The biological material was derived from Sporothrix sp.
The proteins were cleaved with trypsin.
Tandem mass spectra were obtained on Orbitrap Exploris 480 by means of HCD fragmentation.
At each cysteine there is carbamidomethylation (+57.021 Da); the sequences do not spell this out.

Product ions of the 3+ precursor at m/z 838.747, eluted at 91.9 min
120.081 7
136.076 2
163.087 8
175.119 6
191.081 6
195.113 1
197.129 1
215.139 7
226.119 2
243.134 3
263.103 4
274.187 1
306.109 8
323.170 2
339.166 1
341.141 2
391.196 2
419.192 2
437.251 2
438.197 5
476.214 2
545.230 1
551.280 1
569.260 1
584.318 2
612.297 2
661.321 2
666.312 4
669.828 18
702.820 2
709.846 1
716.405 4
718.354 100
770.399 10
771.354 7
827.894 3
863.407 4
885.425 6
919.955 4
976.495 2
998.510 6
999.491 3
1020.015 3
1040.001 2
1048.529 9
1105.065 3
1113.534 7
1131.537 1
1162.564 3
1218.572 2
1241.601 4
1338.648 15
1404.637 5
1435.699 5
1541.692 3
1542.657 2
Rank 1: [Carbamyl]-FDLGSLLALHGESGGGEDGQKVER [85%] or something else [15%]
Modified residues: carbamylation on the N-terminus | Molecular formula: C106H168N32O39 | Calculated mass: 2513.2146 Da | Bonds covered: 15 of 23 | Protein: Small ribosomal subunit protein eS1 (RPS1, A0ABP0AYB4) | Protein positions: 228-251
Interpreted peaks:
- 1048.529: y21++
- 306.109: b2+
- 163.087: a1+
- 771.354: y15++
- 1113.534: y11-H2O+
- 120.081: F immonium
- 191.081: b1+
- 175.119: y1+
- 1404.637: y14+
- 919.955: y18++
- 863.407: y17++
- 716.405: y6+
- 1105.065: y22++
- 1020.015: y20++
- 1541.692: y15+
- 827.894: y16++
- 999.491: y9-H2O+
- 1218.572: y12+
- 584.318: b11++
- 419.192: b3+
- 1040.001: y21-NH3++
- 476.214: b4+
- 976.495: y19++
- 702.820: y14++
- 391.196: a3+
- 545.230: b5-H2O+
- 1131.537: y11+